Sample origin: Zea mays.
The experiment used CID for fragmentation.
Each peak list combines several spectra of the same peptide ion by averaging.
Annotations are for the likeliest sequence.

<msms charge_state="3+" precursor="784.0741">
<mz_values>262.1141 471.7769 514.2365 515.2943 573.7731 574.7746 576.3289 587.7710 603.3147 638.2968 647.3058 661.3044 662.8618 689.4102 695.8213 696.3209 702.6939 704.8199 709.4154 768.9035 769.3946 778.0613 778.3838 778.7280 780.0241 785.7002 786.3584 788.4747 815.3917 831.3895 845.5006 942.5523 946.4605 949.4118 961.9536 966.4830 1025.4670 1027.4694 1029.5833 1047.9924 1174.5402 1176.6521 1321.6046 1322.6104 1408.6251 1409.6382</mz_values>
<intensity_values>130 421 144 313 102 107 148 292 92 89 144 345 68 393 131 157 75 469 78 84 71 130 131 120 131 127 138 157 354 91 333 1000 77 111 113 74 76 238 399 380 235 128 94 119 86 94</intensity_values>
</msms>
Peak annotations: {"471.7769": "y10++", "514.2365": "b9++", "515.2943": "y11++", "576.3289": "y6+", "587.7710": "b10++", "603.3147": "b5+", "661.3044": "b11++", "689.4102": "y7+", "695.8213": "b12-H2O++", "696.3209": "b12-H2O++ isotope", "704.8199": "b12++", "778.0613": "parent-H2O+++", "778.3838": "parent-NH3+++", "778.7280": "parent-NH3+++ isotope", "788.4747": "y8+", "815.3917": "b7+", "831.3895": "b15++", "845.5006": "y9+", "942.5523": "y10+", "966.4830": "y19++", "1027.4694": "b9+", "1029.5833": "y11+", "1174.5402": "b10+", "1176.6521": "y12+", "1321.6046": "b11+", "1322.6104": "b11+ isotope", "1408.6251": "b12+", "1409.6382": "b12+ isotope"}
Shortlist:
1. VYRPSPDPDFFSPGVLSAALSK [0.99]
PTMs: none | Chemical formula: C109H164N26O32 | Share of listed intensity explained: 76% | Bond coverage: 11 of 21 | Residues the ladder does not order: V1-R3, P4-S5, P6-D7, P8-D9, S17-K22